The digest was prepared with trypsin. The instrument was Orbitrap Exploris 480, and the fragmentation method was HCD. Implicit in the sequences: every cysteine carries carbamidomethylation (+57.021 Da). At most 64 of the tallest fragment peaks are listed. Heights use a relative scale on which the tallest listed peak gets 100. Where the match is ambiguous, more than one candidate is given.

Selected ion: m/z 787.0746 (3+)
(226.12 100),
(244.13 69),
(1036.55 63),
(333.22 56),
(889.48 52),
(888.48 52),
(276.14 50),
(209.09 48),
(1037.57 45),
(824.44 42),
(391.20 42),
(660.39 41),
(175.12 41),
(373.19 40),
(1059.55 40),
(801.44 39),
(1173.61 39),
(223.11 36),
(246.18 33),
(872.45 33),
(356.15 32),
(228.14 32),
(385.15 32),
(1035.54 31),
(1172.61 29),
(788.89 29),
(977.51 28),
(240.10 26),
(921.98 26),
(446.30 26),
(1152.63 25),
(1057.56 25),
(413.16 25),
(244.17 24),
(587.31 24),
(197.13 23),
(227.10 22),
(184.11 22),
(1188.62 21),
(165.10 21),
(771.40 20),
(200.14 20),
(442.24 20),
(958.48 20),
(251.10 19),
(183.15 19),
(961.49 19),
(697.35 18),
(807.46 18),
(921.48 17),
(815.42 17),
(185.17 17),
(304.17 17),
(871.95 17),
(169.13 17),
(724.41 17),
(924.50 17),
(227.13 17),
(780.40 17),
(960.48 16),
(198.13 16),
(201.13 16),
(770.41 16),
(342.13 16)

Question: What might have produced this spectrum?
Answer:
#1 DKFQVNLDVQHFSPEEISVK	0.99

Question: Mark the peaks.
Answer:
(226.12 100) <b2-H2O+>,
(244.13 69) <b2+>,
(1036.55 63) <unknown>,
(333.22 56) <y3+>,
(889.48 52) <y8+ M+1>,
(888.48 52) <y8+>,
(276.14 50) <unknown>,
(209.09 48) <unknown>,
(1037.57 45) <unknown>,
(824.44 42) <unknown>,
(391.20 42) <b3+>,
(660.39 41) <unknown>,
(175.12 41) <unknown>,
(373.19 40) <b3-H2O+>,
(1059.55 40) <b9+>,
(801.44 39) <y7+>,
(1173.61 39) <y10+ M+1>,
(223.11 36) <unknown>,
(246.18 33) <y2+>,
(872.45 33) <unknown>,
(356.15 32) <int PEE>,
(228.14 32) <unknown>,
(385.15 32) <unknown>,
(1035.54 31) <y9+>,
(1172.61 29) <y10+>,
(788.89 29) <unknown>,
(977.51 28) <unknown>,
(240.10 26) <unknown>,
(921.98 26) <unknown>,
(446.30 26) <y4+>,
(1152.63 25) <unknown>,
(1057.56 25) <unknown>,
(413.16 25) <unknown>,
(244.17 24) <unknown>,
(587.31 24) <unknown>,
(197.13 23) <unknown>,
(227.10 22) <b2-NH3+>,
(184.11 22) <unknown>,
(1188.62 21) <unknown>,
(165.10 21) <unknown>,
(771.40 20) <unknown>,
(200.14 20) <unknown>,
(442.24 20) <int VNLD>,
(958.48 20) <unknown>,
(251.10 19) <unknown>,
(183.15 19) <unknown>,
(961.49 19) <b8+ M+1>,
(697.35 18) <unknown>,
(807.46 18) <unknown>,
(921.48 17) <unknown>,
(815.42 17) <unknown>,
(185.17 17) <unknown>,
(304.17 17) <unknown>,
(871.95 17) <unknown>,
(169.13 17) <unknown>,
(724.41 17) <unknown>,
(924.50 17) <unknown>,
(227.13 17) <unknown>,
(780.40 17) <unknown>,
(960.48 16) <b8+>,
(198.13 16) <unknown>,
(201.13 16) <unknown>,
(770.41 16) <unknown>,
(342.13 16) <unknown>

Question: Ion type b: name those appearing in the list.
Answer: b2, b3, b8 and b9.

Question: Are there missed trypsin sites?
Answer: 1: after K2.

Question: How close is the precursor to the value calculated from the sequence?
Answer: Theoretical m/z = 787.0691, thus error = +6.9 ppm.

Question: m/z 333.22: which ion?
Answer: Ion: y3+. m/z: 333.22. Corresponds to the last 3 residues (SVK), charge 1+.